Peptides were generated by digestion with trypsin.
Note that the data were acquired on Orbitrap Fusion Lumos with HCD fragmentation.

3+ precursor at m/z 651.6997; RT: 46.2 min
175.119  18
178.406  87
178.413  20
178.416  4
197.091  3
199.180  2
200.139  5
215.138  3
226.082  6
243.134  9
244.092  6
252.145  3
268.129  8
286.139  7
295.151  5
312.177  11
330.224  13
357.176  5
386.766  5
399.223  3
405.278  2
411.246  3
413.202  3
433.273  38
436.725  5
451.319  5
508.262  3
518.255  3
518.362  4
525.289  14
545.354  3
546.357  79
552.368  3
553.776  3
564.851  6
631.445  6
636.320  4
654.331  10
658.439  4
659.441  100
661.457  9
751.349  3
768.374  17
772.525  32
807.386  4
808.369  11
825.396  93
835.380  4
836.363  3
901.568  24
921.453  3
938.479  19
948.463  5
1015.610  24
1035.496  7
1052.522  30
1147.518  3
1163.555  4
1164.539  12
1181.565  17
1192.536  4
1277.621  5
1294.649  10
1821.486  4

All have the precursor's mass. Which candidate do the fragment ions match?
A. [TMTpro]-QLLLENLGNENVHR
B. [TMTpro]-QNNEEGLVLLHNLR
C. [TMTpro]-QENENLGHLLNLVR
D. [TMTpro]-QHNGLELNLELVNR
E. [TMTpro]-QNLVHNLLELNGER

[TMTpro]-QLLLENLGNENVHR, choice A. Per candidate, the matched b and y ions number 18 for A, 2 for B, 2 for C, 2 for D and 2 for E.

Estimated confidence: firm
Annotated peaks: 659.44 b3, 825.40 y7, 546.36 b2, 433.27 b1, 772.53 b4, 1052.52 y9, 1015.61 b6, 901.57 b5, 938.48 y8, 175.12 y1, 1181.57 y10, 768.37 y6, 525.29 y4, 1164.54 y10-NH3, 312.18 y2, 808.37 y7-NH3, 1294.65 y11, 654.33 y5, 243.13 int LE, 1035.50 y9-NH3, 226.08 int EN-H2O, 244.09 int EN, 631.45 a3, 357.18 int LEN, 1277.62 y11-NH3, 295.15 y2-NH3, 518.36 a2, 1163.56 y10-H2O, 636.32 y5-H2O, 807.39 y7-H2O, 751.35 y6-NH3, 411.25 y3, 413.20 y7(2+), 518.26 y9-NH3(2+), 921.45 y8-NH3, 508.26 y4-NH3, 215.14 int LE-CO, 405.28 a1